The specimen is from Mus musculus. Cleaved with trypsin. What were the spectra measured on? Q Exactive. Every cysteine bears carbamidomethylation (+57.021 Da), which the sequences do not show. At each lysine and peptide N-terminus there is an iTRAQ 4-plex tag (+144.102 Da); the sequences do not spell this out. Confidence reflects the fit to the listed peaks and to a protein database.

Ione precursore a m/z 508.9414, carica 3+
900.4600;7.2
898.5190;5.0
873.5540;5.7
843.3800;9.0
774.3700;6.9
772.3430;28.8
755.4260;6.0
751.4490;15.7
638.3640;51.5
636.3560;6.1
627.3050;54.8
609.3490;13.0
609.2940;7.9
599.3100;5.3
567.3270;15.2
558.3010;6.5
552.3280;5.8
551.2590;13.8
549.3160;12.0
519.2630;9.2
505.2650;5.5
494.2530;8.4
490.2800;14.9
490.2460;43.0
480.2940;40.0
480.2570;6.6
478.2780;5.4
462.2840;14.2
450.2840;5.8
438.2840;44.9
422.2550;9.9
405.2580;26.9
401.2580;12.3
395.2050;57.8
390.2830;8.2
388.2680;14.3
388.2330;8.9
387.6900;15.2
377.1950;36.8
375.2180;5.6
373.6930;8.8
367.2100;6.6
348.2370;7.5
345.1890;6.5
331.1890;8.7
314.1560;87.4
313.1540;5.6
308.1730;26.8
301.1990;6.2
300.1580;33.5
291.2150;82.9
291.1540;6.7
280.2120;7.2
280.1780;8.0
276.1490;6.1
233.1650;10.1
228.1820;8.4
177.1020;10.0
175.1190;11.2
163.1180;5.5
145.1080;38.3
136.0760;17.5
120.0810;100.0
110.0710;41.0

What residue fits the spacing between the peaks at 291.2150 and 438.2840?
Observed difference: 147.0690. Matching residue: phenylalanine (F). Residue mass: 147.0684.

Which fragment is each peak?
291.2150 [y1 +K], 438.2840 [y2 +F], 567.3270 [y3 +E], 638.3640 [y4 +A], 751.4490 [y5 +I], 898.5190 [y6 +F], 276.1490 [b1 +M], 375.2180 [b2 +V], 490.2460 [b3 +N(deam)], 627.3050 [b4 +H], 314.1560 [b4(2+)], 774.3700 [b5 +F], 387.6900 [b5(2+)], 549.3160 [y3-H2O], 609.2940 [b4-H2O], 599.3100 [a4], 110.0710 [immonium H], 120.0810 [immonium F], 145.1080 [cleaved tag]

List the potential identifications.
#1 MVN(deam)HFIAEFK (99%)